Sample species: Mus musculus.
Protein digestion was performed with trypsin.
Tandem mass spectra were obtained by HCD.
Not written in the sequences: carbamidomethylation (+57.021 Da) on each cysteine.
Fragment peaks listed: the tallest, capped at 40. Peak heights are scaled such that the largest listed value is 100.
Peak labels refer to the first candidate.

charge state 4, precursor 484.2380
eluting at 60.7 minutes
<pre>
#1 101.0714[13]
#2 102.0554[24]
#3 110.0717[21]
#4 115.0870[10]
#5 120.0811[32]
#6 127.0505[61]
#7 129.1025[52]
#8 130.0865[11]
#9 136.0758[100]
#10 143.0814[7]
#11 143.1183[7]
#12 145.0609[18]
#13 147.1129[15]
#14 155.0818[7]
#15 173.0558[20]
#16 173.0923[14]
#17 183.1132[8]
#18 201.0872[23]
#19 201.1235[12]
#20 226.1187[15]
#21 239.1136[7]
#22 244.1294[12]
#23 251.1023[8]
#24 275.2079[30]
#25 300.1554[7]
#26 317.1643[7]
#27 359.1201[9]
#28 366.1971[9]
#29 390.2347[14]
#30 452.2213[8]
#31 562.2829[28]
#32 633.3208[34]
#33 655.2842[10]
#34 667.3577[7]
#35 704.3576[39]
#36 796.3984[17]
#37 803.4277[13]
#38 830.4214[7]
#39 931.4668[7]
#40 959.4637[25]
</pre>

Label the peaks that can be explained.
147.1129 -> y1 +K, 275.2079 -> y2 +K, 390.2347 -> y3 +D, 562.2829 -> y5 +GD, 633.3208 -> y6 +A, 317.1643 -> y6²⁺, 704.3576 -> y7 +A, 803.4277 -> y8 +V, 173.0558 -> b2 +GD, 655.2842 -> b5 +YYR, 129.1025 -> y1-H2O, 130.0865 -> y1-NH3, 244.1294 -> y4-H2O²⁺, 145.0609 -> a2, 115.0870 -> int. AA-CO, 143.0814 -> int. AA, 173.0923 -> int. AE-CO, 201.0872 -> int. AE, 300.1554 -> int. AEV, 359.1201 -> int. AGDD, 102.0554 -> immonium E, 136.0758 -> immonium Y

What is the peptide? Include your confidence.
GDYYRYLAEVAAGDDKK
Confidence: 0.99

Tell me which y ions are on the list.
y1, y2, y3, y5, y6, y7 and y8.

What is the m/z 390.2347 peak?
mz=390.2347; ion=y3; description=the last 3 residues (DKK), charge 1+